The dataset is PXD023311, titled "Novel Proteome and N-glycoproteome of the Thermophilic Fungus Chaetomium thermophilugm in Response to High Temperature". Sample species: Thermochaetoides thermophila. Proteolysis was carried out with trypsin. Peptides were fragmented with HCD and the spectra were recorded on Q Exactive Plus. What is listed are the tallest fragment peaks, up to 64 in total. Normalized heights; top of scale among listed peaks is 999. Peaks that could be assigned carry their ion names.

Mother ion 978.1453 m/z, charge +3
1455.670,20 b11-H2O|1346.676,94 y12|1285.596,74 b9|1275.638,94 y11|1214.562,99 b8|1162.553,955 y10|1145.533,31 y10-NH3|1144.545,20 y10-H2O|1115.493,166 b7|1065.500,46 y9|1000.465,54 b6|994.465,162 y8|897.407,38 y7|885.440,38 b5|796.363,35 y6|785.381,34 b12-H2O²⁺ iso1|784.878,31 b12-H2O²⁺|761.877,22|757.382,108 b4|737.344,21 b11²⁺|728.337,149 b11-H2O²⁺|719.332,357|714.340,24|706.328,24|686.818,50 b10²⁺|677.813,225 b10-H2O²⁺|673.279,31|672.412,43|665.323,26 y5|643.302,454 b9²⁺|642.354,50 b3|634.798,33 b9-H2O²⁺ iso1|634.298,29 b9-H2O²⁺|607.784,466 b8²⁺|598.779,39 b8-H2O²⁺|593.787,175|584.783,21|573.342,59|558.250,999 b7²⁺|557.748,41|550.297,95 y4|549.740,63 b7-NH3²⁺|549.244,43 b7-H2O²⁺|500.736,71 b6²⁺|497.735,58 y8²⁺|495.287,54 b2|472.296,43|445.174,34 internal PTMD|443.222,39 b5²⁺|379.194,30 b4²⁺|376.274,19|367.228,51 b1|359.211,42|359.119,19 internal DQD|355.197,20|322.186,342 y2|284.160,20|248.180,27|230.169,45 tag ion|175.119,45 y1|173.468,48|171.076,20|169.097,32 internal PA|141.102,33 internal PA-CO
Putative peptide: [+229.1629]-HQFDQDDVASTLALPAPTMDLDFR
Confidence: 99%
Modified residues: a TMT 6/10/11-plex tag on the N-terminus; Theoretical neutral mass: 2931.4276 Da; Bonds covered: 22 of 23; Protein match: Uncharacterized protein (CTHT_0055930, G0SC49); Location: 223-246; Taxon: Chaetomium thermophilum; Neutral mass: 2931.414 Da; Residues whose order the peaks leave open: L21-D22